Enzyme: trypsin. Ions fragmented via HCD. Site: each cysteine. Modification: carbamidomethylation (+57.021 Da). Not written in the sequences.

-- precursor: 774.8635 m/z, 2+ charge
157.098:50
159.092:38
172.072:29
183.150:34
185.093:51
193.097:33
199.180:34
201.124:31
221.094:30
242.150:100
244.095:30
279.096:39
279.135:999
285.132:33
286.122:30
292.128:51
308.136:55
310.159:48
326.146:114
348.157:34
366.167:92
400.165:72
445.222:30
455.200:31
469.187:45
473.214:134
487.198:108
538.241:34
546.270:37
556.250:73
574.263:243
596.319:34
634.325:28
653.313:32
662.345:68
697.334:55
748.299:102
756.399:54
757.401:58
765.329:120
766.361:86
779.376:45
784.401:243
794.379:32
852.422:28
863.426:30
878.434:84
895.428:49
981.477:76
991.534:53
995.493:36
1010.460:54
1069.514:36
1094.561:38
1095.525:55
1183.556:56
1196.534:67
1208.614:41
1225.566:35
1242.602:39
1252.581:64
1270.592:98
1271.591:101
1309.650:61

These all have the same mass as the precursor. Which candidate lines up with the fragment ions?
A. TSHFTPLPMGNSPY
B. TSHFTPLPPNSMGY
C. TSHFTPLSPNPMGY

Final answer: A, TSHFTPLPMGNSPY. For the b and y ions, the match counts are 10 for A, 5 for B and 5 for C.

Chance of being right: 99%
Marked peaks:
* 279.135 = y2
* 574.263 = b5
* 784.401 = b7
* 473.214 = b4
* 765.329 = y7
* 326.146 = b3
* 487.198 = internal-PMGNS
* 748.299 = y7-NH3
* 1271.591 = b12 13C
* 1270.592 = b12
* 366.167 = y3
* 556.250 = b5-H2O
* 400.165 = internal-PMGN
* 1252.581 = b12-H2O
* 1183.556 = b11
* 308.136 = b3-H2O
* 185.093 = internal-SP
* 157.098 = internal-SP-CO
* 1242.602 = a12
* 546.270 = a5
* 1069.514 = b10
* 348.157 = y3-H2O
* 653.313 = b6-H2O
* 455.200 = b4-H2O
* 445.222 = a4
* 286.122 = internal-PMG
* 172.072 = internal-GN